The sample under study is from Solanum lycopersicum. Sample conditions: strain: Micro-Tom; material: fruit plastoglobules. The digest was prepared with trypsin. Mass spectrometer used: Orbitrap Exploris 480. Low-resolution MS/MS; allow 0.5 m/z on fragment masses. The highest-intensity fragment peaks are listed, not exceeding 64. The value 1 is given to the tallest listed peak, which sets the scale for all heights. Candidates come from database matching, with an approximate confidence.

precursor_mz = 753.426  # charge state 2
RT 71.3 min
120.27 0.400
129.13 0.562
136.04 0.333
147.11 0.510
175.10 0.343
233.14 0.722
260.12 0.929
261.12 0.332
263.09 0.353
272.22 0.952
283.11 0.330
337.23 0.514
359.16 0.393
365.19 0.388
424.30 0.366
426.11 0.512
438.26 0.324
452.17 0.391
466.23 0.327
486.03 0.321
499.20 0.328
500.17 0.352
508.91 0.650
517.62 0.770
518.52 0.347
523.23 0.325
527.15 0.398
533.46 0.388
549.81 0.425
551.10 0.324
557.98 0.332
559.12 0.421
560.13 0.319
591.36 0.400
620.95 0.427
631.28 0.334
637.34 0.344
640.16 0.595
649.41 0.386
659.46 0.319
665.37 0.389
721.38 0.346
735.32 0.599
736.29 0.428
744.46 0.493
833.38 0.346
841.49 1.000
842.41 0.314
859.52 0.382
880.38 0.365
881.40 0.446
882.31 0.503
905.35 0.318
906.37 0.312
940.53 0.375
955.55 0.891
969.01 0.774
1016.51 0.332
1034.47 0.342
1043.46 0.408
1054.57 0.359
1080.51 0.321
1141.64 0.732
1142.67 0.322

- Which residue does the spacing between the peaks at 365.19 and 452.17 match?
  For a gap of 86.98, the match is serine (S), with residue mass 87.03.

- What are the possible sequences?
  * GIGHSVNPANSLVLK | very high, 99%

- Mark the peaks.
  841.49 y8; 260.12 y2; 955.55 y9; 1141.64 y11; 129.13 y1-H2O; 147.11 y1; 359.16 y3; 452.17 b5; 665.37 b7; 365.19 b4; 1054.57 y10; 833.38 b9; 1034.47 b11; 1142.67 y11 M+1; 842.41 y8 M+1

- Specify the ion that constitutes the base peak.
  The signal at m/z 841.49 corresponds to y8, namely the last 8 residues (PANSLVLK), charge 1+.

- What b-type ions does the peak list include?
  b4, b5, b7, b9 and b11.

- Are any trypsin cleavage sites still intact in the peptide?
  No missed cleavages.

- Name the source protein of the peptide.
  Dolichyl-diphosphooligosaccharide--protein glycosyltransferase 48 kDa subunit (A0A3Q7EUP1), residues 489 to 503.